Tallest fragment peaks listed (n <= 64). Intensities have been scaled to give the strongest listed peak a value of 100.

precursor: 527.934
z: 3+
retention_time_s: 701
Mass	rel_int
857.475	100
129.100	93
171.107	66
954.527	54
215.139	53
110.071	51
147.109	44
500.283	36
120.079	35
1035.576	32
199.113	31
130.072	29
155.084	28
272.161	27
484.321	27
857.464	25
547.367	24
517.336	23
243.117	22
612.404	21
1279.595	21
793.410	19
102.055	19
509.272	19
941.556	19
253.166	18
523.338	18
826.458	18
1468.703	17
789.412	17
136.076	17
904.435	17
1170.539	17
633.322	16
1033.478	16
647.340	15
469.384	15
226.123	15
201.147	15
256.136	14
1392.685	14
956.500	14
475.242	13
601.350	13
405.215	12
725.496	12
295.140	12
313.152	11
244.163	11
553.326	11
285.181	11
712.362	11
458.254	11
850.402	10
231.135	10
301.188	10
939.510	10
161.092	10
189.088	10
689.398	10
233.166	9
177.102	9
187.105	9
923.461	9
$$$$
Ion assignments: 102.055 (immonium E), 110.071 (immonium H), 130.072 (y2-NH3 2+), 475.242 (b9 2+), 500.283 (y4-H2O), 633.322 (y5), 789.412 (y7), 850.402 (b8), 904.435 (y8), 1033.478 (y9), 1170.539 (y10), 1468.703 (y13)
Candidate: LAQVHEN[Deamidated]GVDEITR [confident, 99%]
Mods: deamidation on N7; Elemental formula: C66H108N20O25; Calculated monoisotopic mass: 1580.7794 Da; Intensity explained: 18%; Backbone bonds with an ion: 7 of 13; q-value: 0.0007; Observed mass: 1580.780 Da; Order taken from the database: A2-V4, D10-R14

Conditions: The protein sample was treated with trypsin for digestion.